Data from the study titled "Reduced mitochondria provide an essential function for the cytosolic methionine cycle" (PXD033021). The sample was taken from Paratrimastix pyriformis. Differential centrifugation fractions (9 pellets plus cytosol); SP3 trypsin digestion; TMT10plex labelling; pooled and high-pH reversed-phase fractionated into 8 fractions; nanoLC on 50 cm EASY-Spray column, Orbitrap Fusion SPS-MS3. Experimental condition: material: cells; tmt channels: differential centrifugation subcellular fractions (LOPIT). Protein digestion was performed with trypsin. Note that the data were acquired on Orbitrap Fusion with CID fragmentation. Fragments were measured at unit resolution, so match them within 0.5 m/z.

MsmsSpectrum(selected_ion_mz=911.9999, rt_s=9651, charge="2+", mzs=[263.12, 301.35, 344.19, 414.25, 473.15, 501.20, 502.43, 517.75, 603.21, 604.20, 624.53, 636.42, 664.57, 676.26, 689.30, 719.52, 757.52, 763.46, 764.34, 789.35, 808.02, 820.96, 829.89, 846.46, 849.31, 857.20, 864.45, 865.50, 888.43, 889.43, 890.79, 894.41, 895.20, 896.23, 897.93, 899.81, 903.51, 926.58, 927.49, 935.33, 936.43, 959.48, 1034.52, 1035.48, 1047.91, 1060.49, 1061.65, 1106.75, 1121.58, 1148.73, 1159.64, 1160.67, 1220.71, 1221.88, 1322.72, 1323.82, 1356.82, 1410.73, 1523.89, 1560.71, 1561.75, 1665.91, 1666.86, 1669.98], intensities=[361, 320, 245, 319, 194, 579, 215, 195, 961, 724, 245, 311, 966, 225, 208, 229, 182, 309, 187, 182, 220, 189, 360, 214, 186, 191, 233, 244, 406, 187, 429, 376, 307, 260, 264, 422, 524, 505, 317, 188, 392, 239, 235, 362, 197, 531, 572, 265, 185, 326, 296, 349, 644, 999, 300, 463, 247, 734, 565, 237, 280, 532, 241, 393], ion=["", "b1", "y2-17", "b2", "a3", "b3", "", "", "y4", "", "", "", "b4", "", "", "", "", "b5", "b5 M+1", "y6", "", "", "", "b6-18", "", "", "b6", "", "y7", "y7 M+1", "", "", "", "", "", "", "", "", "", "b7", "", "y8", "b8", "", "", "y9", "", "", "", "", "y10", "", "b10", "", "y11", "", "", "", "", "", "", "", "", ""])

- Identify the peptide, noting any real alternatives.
  (tmt)-ALSYVTAVADEIWR (prob. 99%)

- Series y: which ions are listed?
  y4, y6, y7, y8, y9, y10 and y11.

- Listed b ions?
  b1, b2, b3, b4, b5, b6, b7, b8 and b10.